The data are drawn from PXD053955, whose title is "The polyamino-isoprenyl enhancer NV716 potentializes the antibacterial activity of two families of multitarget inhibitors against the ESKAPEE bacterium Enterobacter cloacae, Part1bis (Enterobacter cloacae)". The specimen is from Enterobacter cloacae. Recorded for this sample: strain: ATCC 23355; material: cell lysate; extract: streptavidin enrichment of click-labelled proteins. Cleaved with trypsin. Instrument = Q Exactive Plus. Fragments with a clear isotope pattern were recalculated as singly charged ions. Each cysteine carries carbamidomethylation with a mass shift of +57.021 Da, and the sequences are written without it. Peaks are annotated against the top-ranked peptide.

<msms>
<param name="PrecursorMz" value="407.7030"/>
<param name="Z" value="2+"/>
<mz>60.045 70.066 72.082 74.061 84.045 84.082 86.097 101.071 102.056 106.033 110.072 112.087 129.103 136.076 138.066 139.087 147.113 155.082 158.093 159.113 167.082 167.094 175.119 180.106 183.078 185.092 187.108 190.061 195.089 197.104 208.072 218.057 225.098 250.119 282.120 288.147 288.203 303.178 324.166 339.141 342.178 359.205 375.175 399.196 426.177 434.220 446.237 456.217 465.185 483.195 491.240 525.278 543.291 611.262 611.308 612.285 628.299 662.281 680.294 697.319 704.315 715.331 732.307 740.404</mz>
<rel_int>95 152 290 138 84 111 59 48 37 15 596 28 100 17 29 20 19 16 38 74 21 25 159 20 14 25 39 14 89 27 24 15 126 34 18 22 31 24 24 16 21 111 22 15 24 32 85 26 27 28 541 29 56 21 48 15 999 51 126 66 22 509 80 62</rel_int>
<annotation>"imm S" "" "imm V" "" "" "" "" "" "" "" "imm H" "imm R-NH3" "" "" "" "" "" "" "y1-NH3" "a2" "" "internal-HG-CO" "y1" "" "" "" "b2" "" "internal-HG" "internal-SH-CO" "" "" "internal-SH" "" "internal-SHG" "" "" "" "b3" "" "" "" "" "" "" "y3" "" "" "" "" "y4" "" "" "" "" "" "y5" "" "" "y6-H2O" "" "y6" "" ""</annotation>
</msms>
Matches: {"VSHGCVR": 0.95}
Modifications: only the fixed ones
Molecular formula: C32H55N13O10S
Precursor error: -0.1 ppm
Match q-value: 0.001
Observed mass: 813.391 Da
Order not shown by the fragments: C5-V6